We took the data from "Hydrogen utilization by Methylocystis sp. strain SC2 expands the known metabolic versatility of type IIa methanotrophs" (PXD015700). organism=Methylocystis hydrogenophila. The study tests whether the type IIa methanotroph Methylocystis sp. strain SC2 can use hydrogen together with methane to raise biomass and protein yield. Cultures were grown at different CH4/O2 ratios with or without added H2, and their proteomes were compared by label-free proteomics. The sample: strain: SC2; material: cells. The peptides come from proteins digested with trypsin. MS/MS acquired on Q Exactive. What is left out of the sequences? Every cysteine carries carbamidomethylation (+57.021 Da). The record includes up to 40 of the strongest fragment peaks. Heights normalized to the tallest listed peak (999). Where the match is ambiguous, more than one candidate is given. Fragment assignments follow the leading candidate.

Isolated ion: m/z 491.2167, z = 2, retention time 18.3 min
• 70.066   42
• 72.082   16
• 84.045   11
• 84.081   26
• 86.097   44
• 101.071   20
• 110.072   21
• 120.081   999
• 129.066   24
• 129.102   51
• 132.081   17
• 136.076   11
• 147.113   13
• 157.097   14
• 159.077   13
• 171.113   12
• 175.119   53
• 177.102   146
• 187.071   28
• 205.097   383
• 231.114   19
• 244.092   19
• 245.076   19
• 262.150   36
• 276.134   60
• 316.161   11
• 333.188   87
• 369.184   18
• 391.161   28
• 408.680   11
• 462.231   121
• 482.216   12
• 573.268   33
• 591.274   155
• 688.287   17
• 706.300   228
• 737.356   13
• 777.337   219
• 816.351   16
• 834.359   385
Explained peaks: y1 +R 175.119; y2 +S 262.150; y3 +A 333.188; y6 +EED 706.300; y7 +A 777.337; y8 +G 834.359; b2 +FG 205.097; b3 +A 276.134; y3-17 316.161; y6-18 688.287; y8-18 816.351; y8-18^2+ 408.680; a2 177.102; p-18^2+ 482.216; int(GA-28) 101.071; int(GA) 129.066; int(AS) 159.077; int(DA) 187.071; int(ED) 245.076; imm. E-18 84.045; imm. F 120.081
Top candidate: FGAEEDASR
Conf.: 0.98
Precursor mass error: -1.1 ppm; Matched intensity: 81%; Cleavages seen: 6 of 8; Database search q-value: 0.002; Protein: Ribonuclease E (rne, A0ABX6EJU7); Residues the ladder does not order: E4-D6